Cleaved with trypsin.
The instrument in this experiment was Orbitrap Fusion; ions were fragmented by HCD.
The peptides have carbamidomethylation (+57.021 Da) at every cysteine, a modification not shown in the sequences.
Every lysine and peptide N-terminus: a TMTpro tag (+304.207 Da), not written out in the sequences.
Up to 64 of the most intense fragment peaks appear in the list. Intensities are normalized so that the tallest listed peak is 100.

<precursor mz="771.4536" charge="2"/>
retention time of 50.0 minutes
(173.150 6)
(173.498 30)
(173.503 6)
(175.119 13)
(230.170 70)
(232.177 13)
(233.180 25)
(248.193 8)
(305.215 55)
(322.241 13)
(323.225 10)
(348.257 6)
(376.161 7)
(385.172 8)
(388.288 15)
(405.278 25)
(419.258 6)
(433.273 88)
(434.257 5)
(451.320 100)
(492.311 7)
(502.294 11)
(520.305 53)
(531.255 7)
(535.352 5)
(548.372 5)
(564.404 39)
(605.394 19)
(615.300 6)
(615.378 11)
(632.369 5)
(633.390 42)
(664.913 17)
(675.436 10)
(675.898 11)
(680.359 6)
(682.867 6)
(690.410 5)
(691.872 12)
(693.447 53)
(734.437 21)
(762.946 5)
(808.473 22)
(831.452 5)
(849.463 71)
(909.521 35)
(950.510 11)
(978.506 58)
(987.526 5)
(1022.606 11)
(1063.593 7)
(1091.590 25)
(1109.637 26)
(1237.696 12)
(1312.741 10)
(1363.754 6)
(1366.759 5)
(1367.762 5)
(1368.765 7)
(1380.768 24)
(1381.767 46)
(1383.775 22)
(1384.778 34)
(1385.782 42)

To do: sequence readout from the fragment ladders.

The precursor appears at m/z 771.4536 with charge 2+; its neutral mass is 1540.893 Da.

The y ions, taken from the C-terminus, build up from water plus a proton (19.018):
y1 451.320: +432.302 = K(+304.21)
y2 564.404: +113.084 = L/I
y3 693.447: +129.043 = E
y4 808.473: +115.026 = D
y5 909.521: +101.048 = T
y6 1022.606: +113.085 = L/I
y7 1109.637: +87.031 = S
Whole peptide (MH+) minus the last y ion: 432.26 = Q with the terminal +304.21

The b series goes from the N-terminus, and its starting value is a proton (1.007):
b1 433.273: +432.266 = Q with the terminal +304.21
b2 520.305: +87.032 = S
b3 633.390: +113.085 = L/I
b4 734.437: +101.047 = T
b5 849.463: +115.026 = D
b6 978.506: +129.043 = E
b7 1091.590: +113.084 = L/I
MH+ minus water minus the last b ion: 432.30 = K(+304.21)

The sequence assigned to this spectrum is QSITDELK, and its computed mass is 1540.896 Da. The masses do not tell L from I, so that choice is not read from the ladders.

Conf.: 99%
Explained peaks:
m/z 305.215: tag ion
m/z 405.278: a1+
m/z 433.273: b1+
m/z 451.320: y1+
m/z 492.311: a2+
m/z 502.294: b2-H2O+
m/z 520.305: b2+
m/z 564.404: y2+
m/z 605.394: a3+
m/z 615.378: b3-H2O+
m/z 633.390: b3+
m/z 675.436: y3-H2O+
m/z 693.447: y3+
m/z 734.437: b4+
m/z 762.946: precursor-NH3++
m/z 808.473: y4+
m/z 831.452: b5-H2O+
m/z 849.463: b5+
m/z 909.521: y5+
m/z 950.510: a6+
m/z 978.506: b6+
m/z 1022.606: y6+
m/z 1063.593: a7+
m/z 1091.590: b7+
m/z 1109.637: y7+